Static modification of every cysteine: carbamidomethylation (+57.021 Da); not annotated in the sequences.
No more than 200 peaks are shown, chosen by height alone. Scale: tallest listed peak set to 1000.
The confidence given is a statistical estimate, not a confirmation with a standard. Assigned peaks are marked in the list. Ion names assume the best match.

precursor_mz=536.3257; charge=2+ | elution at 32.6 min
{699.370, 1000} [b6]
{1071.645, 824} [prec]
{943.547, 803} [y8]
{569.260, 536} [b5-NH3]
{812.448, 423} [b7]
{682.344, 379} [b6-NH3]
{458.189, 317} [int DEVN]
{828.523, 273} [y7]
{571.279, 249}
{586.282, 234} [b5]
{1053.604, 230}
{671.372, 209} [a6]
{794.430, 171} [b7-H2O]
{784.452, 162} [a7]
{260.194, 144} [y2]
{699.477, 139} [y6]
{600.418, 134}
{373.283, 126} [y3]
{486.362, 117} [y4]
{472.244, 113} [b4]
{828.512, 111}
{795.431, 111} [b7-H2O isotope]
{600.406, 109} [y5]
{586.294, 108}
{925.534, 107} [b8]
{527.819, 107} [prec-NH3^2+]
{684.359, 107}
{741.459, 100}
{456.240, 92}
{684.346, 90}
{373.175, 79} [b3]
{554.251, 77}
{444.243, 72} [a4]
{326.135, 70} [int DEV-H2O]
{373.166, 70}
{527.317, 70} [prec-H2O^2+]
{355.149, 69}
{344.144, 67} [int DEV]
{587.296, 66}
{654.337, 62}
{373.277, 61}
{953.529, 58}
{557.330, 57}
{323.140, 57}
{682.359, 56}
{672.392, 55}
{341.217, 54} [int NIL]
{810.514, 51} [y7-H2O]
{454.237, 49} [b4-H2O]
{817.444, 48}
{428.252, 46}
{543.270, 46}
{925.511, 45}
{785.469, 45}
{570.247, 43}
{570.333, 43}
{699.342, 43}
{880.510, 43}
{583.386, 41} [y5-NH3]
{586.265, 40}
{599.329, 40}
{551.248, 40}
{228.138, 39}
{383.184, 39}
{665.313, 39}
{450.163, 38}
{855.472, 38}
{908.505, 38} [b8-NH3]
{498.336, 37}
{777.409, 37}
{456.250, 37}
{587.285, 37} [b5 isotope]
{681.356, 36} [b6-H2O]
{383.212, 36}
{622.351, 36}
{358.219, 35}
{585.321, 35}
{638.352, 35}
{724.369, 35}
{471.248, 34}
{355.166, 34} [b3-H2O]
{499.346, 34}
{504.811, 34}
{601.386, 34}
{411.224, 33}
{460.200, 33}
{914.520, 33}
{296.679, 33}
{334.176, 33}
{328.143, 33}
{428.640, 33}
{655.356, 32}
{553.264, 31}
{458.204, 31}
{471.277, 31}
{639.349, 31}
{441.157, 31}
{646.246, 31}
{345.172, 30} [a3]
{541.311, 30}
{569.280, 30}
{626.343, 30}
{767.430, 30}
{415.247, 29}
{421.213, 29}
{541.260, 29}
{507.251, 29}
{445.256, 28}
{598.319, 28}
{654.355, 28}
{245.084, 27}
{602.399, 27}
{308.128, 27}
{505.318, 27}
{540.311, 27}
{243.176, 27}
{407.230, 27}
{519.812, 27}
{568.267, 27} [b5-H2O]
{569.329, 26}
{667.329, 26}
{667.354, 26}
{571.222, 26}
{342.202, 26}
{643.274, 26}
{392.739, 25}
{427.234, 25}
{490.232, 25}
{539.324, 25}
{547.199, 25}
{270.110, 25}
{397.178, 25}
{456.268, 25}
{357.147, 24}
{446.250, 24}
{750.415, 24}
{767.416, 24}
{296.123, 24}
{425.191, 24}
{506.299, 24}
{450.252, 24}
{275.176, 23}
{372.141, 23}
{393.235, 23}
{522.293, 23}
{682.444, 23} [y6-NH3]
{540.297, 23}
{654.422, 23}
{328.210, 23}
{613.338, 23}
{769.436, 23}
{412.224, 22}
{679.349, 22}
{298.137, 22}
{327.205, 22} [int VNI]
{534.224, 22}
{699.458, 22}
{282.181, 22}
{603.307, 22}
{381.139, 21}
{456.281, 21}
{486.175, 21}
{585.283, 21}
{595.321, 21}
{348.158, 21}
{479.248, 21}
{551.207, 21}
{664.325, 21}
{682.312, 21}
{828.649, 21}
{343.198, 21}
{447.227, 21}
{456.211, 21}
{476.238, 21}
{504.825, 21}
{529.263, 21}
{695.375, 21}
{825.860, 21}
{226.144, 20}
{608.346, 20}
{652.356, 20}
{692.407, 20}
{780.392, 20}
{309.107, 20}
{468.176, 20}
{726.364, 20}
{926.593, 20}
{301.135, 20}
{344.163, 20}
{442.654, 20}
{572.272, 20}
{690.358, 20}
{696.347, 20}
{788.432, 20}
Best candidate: KDEVNILLK, probability 0.99
PTMs: none
Molecular formula: C48H86N12O15
Monoisotopic mass: 1070.6336 Da
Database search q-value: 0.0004
Observed mass: 1070.637 Da
Cleavage: one end was not made by the enzyme

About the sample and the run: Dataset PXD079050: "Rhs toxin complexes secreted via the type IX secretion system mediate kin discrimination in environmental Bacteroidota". Species of origin: Chryseobacterium nematophagum. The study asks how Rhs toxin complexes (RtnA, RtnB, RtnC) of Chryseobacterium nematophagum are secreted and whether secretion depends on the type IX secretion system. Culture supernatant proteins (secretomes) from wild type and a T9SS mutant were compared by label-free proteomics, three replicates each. Recorded for this sample: material: culture supernatant (secreted proteins); genotype: wild type; time: overnight culture; extract: TCA precipitation. Cleaved with trypsin. The mass spectrometer used for acquisition was timsTOF HT.